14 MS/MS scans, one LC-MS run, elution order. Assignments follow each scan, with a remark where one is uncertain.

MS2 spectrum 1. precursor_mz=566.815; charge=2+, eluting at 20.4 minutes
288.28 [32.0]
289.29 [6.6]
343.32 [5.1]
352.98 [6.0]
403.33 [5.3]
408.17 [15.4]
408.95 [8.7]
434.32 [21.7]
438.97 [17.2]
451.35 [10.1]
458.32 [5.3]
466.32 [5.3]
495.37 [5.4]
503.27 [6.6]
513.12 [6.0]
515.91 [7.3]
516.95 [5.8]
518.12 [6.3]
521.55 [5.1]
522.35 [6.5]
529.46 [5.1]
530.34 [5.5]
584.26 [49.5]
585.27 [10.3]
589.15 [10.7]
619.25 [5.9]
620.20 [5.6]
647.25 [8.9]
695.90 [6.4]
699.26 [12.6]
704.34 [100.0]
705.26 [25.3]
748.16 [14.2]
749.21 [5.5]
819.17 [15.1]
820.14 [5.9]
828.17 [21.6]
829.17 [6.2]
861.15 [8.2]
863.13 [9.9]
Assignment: [iTRAQ8plex]-EDAQLPR (more likely than not); alternatively [iTRAQ8plex]-EADQPLR (less likely)
Neutral mass: 1131.615 Da
Fragment matches for the leading candidate: 584.26 y5 | 434.32 b1 | 748.16 b4 | 699.26 y6 | 585.27 y5 13C | 861.15 b5 | 513.12 y4 | 749.21 b4 13C

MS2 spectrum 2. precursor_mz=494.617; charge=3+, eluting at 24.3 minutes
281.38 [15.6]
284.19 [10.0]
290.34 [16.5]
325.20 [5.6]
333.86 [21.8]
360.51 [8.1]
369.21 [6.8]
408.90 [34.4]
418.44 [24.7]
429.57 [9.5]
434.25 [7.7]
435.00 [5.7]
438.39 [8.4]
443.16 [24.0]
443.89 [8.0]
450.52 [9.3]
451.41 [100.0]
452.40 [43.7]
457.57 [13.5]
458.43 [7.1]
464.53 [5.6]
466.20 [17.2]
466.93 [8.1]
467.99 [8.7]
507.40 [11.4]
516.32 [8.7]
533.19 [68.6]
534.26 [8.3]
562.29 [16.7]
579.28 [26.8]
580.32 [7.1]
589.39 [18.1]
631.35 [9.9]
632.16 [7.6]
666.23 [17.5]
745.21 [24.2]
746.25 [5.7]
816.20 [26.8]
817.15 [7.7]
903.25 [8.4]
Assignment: [iTRAQ8plex]-LDPDASQK[iTRAQ8plex] (almost certain)
Neutral mass: 1480.829 Da
Fragment matches: 451.41 y1 | 533.19 b2 | 408.90 b5^2 | 579.28 y2 | 816.20 b5 | 745.21 b4 | 443.16 b6-H2O^2 | 333.86 y3^2 | 666.23 y3 | 562.29 y2-NH3 | 290.34 y2^2 | 507.40 b7-H2O^2 | 516.32 b7^2 | 903.25 b6 | 534.26 b2 13C | 817.15 b5 13C | 434.25 y1-NH3 | 580.32 y2 13C | 369.21 y4^2 | 746.25 b4 13C

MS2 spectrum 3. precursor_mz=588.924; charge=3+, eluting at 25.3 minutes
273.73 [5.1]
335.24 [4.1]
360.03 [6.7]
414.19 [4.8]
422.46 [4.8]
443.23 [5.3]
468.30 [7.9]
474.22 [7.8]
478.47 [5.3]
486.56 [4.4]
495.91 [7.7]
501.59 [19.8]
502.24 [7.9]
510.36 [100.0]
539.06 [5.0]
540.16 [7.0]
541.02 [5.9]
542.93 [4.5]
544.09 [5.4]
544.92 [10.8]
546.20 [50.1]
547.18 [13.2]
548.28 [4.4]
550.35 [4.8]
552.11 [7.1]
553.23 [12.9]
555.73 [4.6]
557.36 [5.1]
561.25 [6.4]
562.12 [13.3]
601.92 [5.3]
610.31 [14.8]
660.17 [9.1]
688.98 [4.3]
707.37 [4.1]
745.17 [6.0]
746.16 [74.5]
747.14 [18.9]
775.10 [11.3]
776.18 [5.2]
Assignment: [iTRAQ8plex]-YDYPM[Oxidation]DNPNC[Carbamidomethyl]R (almost certain)
Neutral mass: 1763.750 Da
Fragment matches: 510.36 y8^2 | 746.16 b3 | 546.20 y4 | 501.59 y8-NH3^2 or y8-H2O^2 | 747.14 b3 13C | 610.31 b7^2 | 547.18 y4 13C | 553.23 b6^2 | 775.10 y6 | 660.17 y5 | 468.30 b1 | 776.18 y6 13C

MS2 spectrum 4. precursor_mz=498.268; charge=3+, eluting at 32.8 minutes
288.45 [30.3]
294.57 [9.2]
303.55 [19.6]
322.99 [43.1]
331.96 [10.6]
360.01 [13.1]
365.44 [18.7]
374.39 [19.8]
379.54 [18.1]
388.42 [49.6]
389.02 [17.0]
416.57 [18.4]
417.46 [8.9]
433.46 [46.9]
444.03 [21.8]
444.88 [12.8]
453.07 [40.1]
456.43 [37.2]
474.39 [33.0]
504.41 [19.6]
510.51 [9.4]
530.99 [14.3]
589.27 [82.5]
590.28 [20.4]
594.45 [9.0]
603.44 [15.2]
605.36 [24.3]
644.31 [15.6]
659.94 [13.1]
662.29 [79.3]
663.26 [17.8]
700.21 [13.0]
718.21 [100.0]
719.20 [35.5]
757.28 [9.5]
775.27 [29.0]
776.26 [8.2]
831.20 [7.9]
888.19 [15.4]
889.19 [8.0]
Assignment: [iTRAQ8plex]-QATGIEDGELR (almost certain)
Neutral mass: 1491.782 Da
Fragment matches: 718.21 y6 | 589.27 y5 | 662.29 b4 | 388.42 b5^2 | 433.46 b1 | 453.07 b6^2 | 719.20 y6 13C | 474.39 y4 | 288.45 y2 | 775.27 b5 | 605.36 b3 | 590.28 y5 13C | 504.41 b2 | 416.57 y7^2 | 663.26 b4 13C | 644.31 b4-H2O | 603.44 b9^2 | 530.99 y10^2 | 360.01 y6^2 | 659.94 b10^2 | 510.51 b7^2 | 594.45 b9-H2O^2 | 776.26 b5 13C | 831.20 y7

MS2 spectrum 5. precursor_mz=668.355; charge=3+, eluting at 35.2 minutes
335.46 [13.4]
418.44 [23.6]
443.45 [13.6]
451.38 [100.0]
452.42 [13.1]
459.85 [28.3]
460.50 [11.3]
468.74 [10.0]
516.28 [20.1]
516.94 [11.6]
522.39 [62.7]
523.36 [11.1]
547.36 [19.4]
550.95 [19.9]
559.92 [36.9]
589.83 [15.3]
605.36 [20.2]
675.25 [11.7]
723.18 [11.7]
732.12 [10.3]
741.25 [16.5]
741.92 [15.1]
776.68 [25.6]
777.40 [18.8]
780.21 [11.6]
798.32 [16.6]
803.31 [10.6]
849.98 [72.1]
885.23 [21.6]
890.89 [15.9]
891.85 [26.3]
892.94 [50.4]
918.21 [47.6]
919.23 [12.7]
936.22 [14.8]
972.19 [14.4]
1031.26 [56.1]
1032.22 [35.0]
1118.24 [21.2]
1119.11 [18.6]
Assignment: [iTRAQ8plex]-LEQQDLSSEM[Oxidation]AK[iTRAQ8plex] (almost certain)
Neutral mass: 2002.043 Da
Fragment matches: 451.38 y1 | 522.39 y2 | 1031.26 b6 | 918.21 b5 | 559.92 b7^2 | 1032.22 b6 13C | 776.68 b11^2 | 885.23 y5 | 516.28 b6^2 | 550.95 b7-H2O^2 | 547.36 b2 | 798.32 y4 | 741.25 b10^2 | 452.42 y1 13C | 919.23 b5 13C | 675.25 b3 | 523.36 y2 13C | 803.31 b4

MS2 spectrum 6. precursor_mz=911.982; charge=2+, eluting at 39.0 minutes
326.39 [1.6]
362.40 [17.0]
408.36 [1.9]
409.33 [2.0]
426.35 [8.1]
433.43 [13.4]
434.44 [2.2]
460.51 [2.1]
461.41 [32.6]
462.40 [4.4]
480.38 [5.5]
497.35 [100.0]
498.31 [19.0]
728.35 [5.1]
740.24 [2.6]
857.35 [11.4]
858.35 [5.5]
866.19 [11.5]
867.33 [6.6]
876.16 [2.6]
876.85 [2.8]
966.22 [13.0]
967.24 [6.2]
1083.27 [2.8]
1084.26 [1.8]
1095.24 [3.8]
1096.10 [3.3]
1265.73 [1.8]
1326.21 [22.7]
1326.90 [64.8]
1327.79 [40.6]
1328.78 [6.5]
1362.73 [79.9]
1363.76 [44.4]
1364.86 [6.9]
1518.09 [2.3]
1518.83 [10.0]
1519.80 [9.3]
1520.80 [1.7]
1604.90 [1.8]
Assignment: [iTRAQ8plex]-GVPGIEPEQDPGPRA (almost certain)
Neutral mass: 1821.949 Da
Fragment matches: 497.35 y5 | 1362.73 y13 | 1326.90 b10 | 1363.76 y13 13C | 1327.79 b10 13C | 461.41 b2 | 498.31 y5 13C | 362.40 b1 | 433.43 a2 | 966.22 y9 | 857.35 b6 | 426.35 y8-H2O^2 | 967.24 y9 13C | 858.35 b6 13C | 480.38 y5-NH3 | 728.35 b5 | 462.40 b2 13C | 1095.24 y10 | 740.24 y7

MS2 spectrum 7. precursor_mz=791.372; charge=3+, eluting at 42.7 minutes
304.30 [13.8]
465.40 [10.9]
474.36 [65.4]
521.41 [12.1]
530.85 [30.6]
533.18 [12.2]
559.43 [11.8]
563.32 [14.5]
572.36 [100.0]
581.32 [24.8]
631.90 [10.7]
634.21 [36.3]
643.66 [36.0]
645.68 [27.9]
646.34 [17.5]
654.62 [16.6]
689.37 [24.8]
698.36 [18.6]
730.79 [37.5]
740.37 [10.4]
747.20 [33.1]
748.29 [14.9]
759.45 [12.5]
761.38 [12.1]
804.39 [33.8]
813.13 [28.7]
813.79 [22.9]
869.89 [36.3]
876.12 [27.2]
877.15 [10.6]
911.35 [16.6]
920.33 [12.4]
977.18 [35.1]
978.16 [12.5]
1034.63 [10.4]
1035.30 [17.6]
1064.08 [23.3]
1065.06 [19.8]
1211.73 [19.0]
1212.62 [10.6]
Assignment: [iTRAQ8plex]-SESHSDLTFSTELTNDER (almost certain)
Neutral mass: 2371.094 Da
Fragment matches: 474.36 b6^2 | 634.21 y5 | 869.89 b13^2 | 977.18 y8 | 804.39 b12-H2O^2 | 747.20 y6 | 530.85 b7^2 | 813.13 b12^2 | 645.68 b9-H2O^2 | 876.12 y7 | 689.37 b10-H2O^2 | 581.32 b8^2 | 698.36 b10^2 | 1035.30 b16^2 | 654.62 b9^2 | 911.35 b14-H2O^2 | 748.29 y6 13C | 978.16 y8 13C | 920.33 b14^2 | 533.18 y4 | 877.15 y7 13C

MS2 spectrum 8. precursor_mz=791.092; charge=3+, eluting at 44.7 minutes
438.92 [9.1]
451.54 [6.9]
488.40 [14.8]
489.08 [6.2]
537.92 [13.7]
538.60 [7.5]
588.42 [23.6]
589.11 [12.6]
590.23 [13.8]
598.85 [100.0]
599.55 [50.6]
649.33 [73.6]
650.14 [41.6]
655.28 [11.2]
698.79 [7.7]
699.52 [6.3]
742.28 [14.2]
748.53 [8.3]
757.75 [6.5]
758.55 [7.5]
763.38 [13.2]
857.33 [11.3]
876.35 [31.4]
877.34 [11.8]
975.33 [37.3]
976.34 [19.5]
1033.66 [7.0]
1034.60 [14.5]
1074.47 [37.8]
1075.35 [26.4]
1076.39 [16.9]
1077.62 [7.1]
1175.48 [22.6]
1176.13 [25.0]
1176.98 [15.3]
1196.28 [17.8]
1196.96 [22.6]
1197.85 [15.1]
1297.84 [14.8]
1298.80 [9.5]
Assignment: [iTRAQ8plex]-LSEEIVVTPNQDSGM[Oxidation]K[iTRAQ8plex] (almost certain)
Neutral mass: 2370.254 Da
Fragment matches: 598.85 y8^2 | 649.33 y9^2 | 1074.47 b7 | 975.33 b6 | 876.35 b5 | 1075.35 b7 13C | 588.42 b8^2 | 1175.48 b8 | 976.34 b6 13C | 1196.28 y8 | 488.40 b6^2 | 742.28 y4 | 537.92 b7^2 | 763.38 b4 | 877.34 b5 13C | 857.33 y5 | 655.28 y3 | 438.92 b5^2 | 748.53 y11^2 | 698.79 y10^2 | 757.75 b11^2

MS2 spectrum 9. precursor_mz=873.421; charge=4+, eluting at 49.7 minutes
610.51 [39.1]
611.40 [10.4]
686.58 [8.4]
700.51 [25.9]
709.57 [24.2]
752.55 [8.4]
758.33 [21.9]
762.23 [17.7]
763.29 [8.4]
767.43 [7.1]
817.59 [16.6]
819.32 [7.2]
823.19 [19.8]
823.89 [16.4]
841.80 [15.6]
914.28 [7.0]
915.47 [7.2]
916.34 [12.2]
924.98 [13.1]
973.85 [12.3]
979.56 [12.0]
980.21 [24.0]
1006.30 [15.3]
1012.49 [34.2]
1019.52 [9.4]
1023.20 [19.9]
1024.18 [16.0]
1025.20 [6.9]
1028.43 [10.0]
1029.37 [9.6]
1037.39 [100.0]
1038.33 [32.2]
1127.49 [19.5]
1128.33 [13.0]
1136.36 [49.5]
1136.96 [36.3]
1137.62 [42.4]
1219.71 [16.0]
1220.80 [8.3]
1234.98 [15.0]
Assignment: [iTRAQ8plex]-EISSIANTHGDSEANQDPTPVC[Carbamidomethyl]TPTFLER (highly likely)
Neutral mass: 3489.655 Da
Fragment matches: 1037.39 b17^2 | 1136.36 b19^2 | 610.51 y10^2 | 980.21 b16^2 | 1023.20 y8 | 823.19 b13^2 | 1127.49 b19-H2O^2 | 762.23 y6 | 1219.71 y10 | 1024.18 y8 13C | 1006.30 y8-NH3 | 1234.98 b21^2 | 916.34 b15^2 | 1028.43 b17-H2O^2 | 1019.52 b7 | 763.29 y6 13C | 1220.80 y10 13C | 914.28 y16-H2O^2

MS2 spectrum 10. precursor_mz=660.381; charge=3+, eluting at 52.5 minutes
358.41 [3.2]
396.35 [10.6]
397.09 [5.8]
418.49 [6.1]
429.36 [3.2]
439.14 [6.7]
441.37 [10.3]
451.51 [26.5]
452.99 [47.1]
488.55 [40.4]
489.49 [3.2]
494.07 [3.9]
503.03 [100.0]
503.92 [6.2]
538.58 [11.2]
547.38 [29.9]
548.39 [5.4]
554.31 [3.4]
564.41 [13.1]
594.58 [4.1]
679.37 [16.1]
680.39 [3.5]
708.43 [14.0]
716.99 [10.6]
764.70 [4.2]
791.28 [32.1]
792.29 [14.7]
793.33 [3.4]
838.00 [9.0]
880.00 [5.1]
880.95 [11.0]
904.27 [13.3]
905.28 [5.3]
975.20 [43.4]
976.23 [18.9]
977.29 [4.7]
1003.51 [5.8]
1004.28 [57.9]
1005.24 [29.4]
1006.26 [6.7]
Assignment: [iTRAQ8plex]-LEPM[Oxidation]IAPDLDLK[iTRAQ8plex] (almost certain)
Neutral mass: 1978.121 Da
Fragment matches: 503.03 y6^2 | 1004.28 y6 | 488.55 b6^2 | 791.28 b4 | 547.38 b2 or y2-NH3 | 1005.24 y6 13C | 679.37 y3 | 708.43 b10^2 | 904.27 b5 | 564.41 y2 | 538.58 y7^2 | 716.99 y10^2 | 905.28 b5 13C | 680.39 y3 13C

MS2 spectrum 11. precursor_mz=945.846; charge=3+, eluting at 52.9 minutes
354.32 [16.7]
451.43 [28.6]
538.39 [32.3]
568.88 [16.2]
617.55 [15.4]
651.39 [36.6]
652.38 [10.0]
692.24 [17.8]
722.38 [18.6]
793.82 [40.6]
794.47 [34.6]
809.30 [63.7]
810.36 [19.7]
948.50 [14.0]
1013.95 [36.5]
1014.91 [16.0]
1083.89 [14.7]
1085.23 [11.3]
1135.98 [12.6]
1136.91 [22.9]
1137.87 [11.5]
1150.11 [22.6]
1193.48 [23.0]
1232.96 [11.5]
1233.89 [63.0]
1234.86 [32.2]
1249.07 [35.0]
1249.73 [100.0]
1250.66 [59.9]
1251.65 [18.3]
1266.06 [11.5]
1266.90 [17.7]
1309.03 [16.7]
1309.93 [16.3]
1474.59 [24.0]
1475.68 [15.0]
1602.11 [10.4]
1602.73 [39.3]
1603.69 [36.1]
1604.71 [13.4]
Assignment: [iTRAQ8plex]-EEEPEAM[Oxidation]LPGAQPTLISAISK[iTRAQ8plex] (almost certain)
Neutral mass: 2834.516 Da
Fragment matches: 1249.73 b8 | 809.30 y5 | 1233.89 y9 | 1250.66 b8 13C | 793.82 y13^2 | 1602.73 b12 | 651.39 y3 | 1013.95 b16^2 | 1603.69 b12 13C | 538.39 y2 | 1234.86 y9 13C | 451.43 y1 | 1474.59 b11 | 1193.48 b20^2 | 1136.91 y8 or y19^2 | 810.36 y5 13C | 722.38 y4 | 692.24 b3 | 568.88 y8^2 or b7^2 | 617.55 y9^2 | 1475.68 b11 13C | 948.50 b15-H2O^2 | 652.38 y3 13C

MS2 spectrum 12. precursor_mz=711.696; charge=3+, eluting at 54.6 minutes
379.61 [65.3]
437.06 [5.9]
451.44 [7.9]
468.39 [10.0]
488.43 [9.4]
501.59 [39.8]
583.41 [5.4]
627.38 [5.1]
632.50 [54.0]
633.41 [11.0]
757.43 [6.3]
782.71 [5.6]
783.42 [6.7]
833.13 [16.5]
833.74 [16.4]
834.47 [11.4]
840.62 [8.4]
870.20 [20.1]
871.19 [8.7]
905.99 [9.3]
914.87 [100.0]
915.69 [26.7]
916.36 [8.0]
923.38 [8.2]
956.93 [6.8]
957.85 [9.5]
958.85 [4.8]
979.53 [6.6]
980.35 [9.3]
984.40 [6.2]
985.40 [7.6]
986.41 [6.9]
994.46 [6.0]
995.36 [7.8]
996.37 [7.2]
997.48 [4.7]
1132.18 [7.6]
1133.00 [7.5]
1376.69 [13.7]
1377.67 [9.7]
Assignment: [iTRAQ8plex]-YTGEDFDEDLRTVLR (almost certain)
Neutral mass: 2132.066 Da
Fragment matches: 379.61 y6^2 | 632.50 y10^2 | 501.59 y8^2 | 833.74 y14^2 | 1376.69 b9 | 468.39 b1 | 1377.67 b9 13C | 488.43 y4 | 980.35 b14^2 | 923.38 b13^2 | 437.06 y7^2

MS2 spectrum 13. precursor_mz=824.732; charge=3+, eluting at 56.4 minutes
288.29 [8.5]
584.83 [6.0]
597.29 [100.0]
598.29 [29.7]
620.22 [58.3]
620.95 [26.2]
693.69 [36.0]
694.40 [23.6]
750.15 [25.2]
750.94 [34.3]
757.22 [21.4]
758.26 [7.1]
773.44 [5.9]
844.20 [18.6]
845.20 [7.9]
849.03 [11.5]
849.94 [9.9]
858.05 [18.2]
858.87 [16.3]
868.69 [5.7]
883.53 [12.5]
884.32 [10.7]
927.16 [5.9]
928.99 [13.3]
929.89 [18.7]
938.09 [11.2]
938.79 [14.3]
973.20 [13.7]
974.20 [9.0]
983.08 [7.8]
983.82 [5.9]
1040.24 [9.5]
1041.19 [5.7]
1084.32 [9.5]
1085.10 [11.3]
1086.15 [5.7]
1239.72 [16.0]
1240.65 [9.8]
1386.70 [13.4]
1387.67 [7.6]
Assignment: [iTRAQ8plex]-AM[Oxidation]M[Oxidation]QELQAFLESC[Carbamidomethyl]PPDLR (almost certain)
Neutral mass: 2471.174 Da
Fragment matches: 597.29 y5 | 620.22 b8^2 | 693.69 b9^2 | 598.29 y5 13C | 750.15 b10^2 | 757.22 y6 | 844.20 y7 | 1239.72 b8 | 938.79 b13^2 | 973.20 y8 | 1386.70 b9 | 1240.65 b8 13C | 1040.24 b6 or y17-H2O^2 | 974.20 y8 13C | 288.29 y2 | 845.20 y7 13C | 1387.67 b9 13C | 758.26 y6 13C | 584.83 b7^2 | 773.44 y13^2 | 927.16 b5

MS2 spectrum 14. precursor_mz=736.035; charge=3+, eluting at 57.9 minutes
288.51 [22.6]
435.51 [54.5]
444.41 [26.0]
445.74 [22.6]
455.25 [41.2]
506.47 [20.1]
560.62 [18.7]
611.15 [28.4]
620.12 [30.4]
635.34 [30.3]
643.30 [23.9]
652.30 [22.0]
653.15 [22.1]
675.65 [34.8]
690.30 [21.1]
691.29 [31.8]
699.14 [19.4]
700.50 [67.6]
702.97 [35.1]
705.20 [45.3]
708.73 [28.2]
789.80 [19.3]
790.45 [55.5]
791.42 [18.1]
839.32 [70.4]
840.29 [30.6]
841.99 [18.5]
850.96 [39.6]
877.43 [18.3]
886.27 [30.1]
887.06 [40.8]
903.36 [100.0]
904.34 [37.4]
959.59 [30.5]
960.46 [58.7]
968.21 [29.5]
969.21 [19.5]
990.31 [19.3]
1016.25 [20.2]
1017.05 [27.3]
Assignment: [iTRAQ8plex]-ALDSVISM[Oxidation]TEGM[Oxidation]EAFLR (almost certain)
Neutral mass: 2205.083 Da
Fragment matches: 903.36 b6 | 839.32 y7 | 790.45 b5 | 850.96 b13^2 | 904.34 b6 13C | 691.29 b4 | 840.29 y7 13C | 620.12 b9^2 | 635.34 y5 | 886.27 b14^2 | 968.21 y8 | 708.73 y12^2 | 643.30 y11-H2O^2 | 652.30 y11^2 | 1016.25 b16^2 | 506.47 y4 | 969.21 y8 13C | 990.31 b7 | 841.99 b13-H2O^2 | 877.43 b14-H2O^2 | 791.42 b5 13C

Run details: Biological source: Rattus rattus. Sample conditions: material: INS-1E insulinoma cells; strain: INS-1E. Digestion enzyme: trypsin. Instrument: LTQ Orbitrap Velos; fragmentation: CID. Low-resolution MS/MS; allow 0.5 m/z on fragment masses.